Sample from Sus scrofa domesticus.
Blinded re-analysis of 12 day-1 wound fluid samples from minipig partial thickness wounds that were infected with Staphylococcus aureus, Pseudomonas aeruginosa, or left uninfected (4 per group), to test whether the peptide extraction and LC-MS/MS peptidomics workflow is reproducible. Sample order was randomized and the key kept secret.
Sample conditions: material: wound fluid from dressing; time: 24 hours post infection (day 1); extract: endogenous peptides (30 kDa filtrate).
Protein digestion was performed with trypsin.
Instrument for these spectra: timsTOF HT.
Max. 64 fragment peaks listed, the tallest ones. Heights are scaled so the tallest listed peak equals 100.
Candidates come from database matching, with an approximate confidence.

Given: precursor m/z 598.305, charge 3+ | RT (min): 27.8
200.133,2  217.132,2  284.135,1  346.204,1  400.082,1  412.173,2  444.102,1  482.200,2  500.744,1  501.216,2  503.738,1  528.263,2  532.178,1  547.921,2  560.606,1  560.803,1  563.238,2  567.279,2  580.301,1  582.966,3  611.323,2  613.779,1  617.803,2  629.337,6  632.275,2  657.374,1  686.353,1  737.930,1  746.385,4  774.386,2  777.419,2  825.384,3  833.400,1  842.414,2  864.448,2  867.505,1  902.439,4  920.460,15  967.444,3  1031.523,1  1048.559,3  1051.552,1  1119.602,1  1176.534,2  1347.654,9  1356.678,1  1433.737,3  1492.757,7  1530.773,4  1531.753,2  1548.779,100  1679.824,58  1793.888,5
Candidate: IMGGSLDAKGSFPWQAK - very strong
PTMs: none | Chemical formula: C81H125N21O23S | Theoretical neutral mass: 1791.8978 Da | Explained intensity: 72% | Backbone bonds with an ion: 9 of 16 | Measured neutral mass: 1791.893 Da | Stretches of unproven order: G4-L6, G10-F12, P13-W14, Q15-K17
Explained peaks: y15 1548.78 | y16 1679.82 | y8 920.46 | y5 629.34 | y15-H2O 1530.77 | y8-H2O 902.44 | y14^2+ 746.39 | y9 1048.56 | y11^2+ 617.80 | y15-NH3 1531.75 | y9-NH3 1031.52 | b11-NH3^2+ 500.74 | y3 346.20 | y10 1119.60